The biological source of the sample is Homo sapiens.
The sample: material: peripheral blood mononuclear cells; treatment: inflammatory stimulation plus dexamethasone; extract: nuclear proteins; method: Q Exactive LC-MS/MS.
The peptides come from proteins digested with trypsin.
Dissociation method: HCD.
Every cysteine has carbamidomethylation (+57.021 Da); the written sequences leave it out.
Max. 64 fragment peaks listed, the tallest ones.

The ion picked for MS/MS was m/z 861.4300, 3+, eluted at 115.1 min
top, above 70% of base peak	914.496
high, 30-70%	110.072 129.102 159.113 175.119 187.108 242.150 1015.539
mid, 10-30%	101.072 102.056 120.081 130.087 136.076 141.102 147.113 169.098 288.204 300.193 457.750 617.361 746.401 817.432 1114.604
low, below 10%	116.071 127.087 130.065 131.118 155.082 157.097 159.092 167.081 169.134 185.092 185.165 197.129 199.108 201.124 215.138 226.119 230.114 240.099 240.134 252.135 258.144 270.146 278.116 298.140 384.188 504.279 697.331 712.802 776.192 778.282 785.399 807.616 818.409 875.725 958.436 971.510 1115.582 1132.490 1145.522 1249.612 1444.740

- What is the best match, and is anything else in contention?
  SVLQYNSAM[+15.9949]KNDTVTPAELSELR (near certain, 99%)

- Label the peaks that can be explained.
  101.072 = imm Q; 102.056 = imm E; 136.076 = imm Y; 159.113 = a2; 169.098 = b2-H2O; 175.119 = y1; 187.108 = b2; 199.108 = internal TP; 201.124 = internal TV; 242.150 = internal LQ; 252.135 = internal TPA-H2O; 270.146 = internal TPA; 278.116 = internal YN; 288.204 = y2; 298.140 = internal PAE; 300.193 = b3; 457.750 = y8^2+; 504.279 = y4; 617.361 = y5; 746.401 = y6; 817.432 = y7; 914.496 = y8; 1015.539 = y9; 1114.604 = y10; 1444.740 = y13

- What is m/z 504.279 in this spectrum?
  m/z 504.279 is due to y4, that is, the last 4 residues (SELR), charge 1+.

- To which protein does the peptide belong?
  Phosphatidylinositol 4-kinase alpha (PI4KA, P42356), residues 843 to 865.

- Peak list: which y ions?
  y1, y2, y4, y5, y6, y7, y8, y9, y10 and y13.

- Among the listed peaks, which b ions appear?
  b2 and b3.